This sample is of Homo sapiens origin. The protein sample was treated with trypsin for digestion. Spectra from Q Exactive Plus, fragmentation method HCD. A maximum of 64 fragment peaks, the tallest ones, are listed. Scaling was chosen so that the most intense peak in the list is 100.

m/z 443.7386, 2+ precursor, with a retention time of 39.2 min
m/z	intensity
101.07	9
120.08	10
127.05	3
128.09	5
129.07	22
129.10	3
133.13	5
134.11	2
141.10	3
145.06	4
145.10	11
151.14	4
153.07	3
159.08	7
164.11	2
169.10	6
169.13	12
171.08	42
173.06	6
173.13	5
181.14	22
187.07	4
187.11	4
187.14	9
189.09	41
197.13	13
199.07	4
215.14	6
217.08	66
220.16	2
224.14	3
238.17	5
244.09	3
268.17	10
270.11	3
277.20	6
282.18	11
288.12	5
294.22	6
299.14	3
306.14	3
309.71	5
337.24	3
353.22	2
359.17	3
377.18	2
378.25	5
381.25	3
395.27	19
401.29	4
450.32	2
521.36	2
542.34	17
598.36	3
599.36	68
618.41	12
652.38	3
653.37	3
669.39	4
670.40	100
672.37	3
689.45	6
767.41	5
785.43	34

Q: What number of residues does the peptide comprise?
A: 8 residues in total.

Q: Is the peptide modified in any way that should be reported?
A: Yes. Modification entry: a heavy SILAC label on R8.

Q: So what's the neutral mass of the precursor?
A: 885.463 Da, the result of (m/z minus 1.00728) times 2.

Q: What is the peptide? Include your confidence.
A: TDAGFTLR[Label:13C(6)]
Confidence: 99%

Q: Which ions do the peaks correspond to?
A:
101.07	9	internal AG-CO
120.08	10	immonium F
127.05	3	n/a
128.09	5	n/a
129.07	22	internal AG
129.10	3	n/a
133.13	5	n/a
134.11	2	n/a
141.10	3	n/a
145.06	4	n/a
145.10	11	n/a
151.14	4	n/a
153.07	3	n/a
159.08	7	internal DA-CO
164.11	2	y1-NH3
169.10	6	n/a
169.13	12	n/a
171.08	42	n/a
173.06	6	n/a
173.13	5	n/a
181.14	22	y1
187.07	4	internal DA
187.11	4	n/a
187.14	9	internal TL-CO
189.09	41	a2
197.13	13	internal TL-H2O
199.07	4	b2-H2O
215.14	6	internal TL
217.08	66	b2
220.16	2	n/a
224.14	3	n/a
238.17	5	n/a
244.09	3	internal DAG
268.17	10	n/a
270.11	3	b3-H2O
277.20	6	y2-NH3
282.18	11	n/a
288.12	5	b3
294.22	6	y2
299.14	3	n/a
306.14	3	internal GFT
309.71	5	n/a
337.24	3	n/a
353.22	2	n/a
359.17	3	n/a
377.18	2	internal AGFT
378.25	5	y3-NH3
381.25	3	n/a
395.27	19	y3
401.29	4	n/a
450.32	2	n/a
521.36	2	n/a
542.34	17	y4
598.36	3	n/a
599.36	68	y5
618.41	12	n/a
652.38	3	y6-H2O
653.37	3	y6-NH3
669.39	4	n/a
670.40	100	y6
672.37	3	n/a
689.45	6	n/a
767.41	5	y7-H2O
785.43	34	y7

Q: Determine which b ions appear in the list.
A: b2 and b3.

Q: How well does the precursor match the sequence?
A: Calculation gives m/z 443.7399, hence an error of -2.8 ppm.

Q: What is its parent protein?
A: Vinculin (VCL, P18206), residues 1118 to 1125.

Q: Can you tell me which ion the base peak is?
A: At m/z 670.40: y6, corresponding to the last 6 residues (AGFTLR), charge 1+.